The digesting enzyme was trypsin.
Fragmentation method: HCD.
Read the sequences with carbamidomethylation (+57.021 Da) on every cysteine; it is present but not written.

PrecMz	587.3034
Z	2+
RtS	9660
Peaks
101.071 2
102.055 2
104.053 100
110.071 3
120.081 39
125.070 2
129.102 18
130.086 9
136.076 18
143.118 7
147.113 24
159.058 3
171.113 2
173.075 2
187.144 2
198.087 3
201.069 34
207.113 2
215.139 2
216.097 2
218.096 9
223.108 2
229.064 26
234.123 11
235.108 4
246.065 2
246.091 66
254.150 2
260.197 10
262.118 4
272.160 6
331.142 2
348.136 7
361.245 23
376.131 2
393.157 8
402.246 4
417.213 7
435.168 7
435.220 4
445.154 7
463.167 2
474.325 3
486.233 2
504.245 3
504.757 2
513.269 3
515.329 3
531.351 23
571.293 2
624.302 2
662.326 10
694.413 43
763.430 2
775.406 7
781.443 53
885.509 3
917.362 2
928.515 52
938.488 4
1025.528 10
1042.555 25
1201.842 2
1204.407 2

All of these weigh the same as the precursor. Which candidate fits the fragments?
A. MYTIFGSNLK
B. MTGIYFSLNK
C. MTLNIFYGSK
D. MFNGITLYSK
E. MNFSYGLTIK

It's E: MNFSYGLTIK. Matched b and y fragment ions: 3 for A, 2 for B, 2 for C, 4 for D and 11 for E.

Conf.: 99%
Interpreted peaks:
104.053  immonium M
120.081  immonium F
129.102  y1-H2O
130.086  y1-NH3
136.076  immonium Y
143.118  internal-GL-CO
147.113  y1
171.113  internal-GL
187.144  internal-LT-CO
207.113  internal-FS-CO
215.139  internal-LT
218.096  a2
229.064  b2-NH3
234.123  internal-NF-CO
235.108  internal-FS
246.091  b2
254.150  internal-GLT-H2O
260.197  y2
262.118  internal-NF
272.160  internal-GLT
361.245  y3
376.131  b3-NH3
393.157  b3
463.167  b4-NH3
474.325  y4
513.269  y9-NH3++
531.351  y5
694.413  y6
763.430  y7-H2O
781.443  y7
928.515  y8
1025.528  y9-NH3
1042.555  y9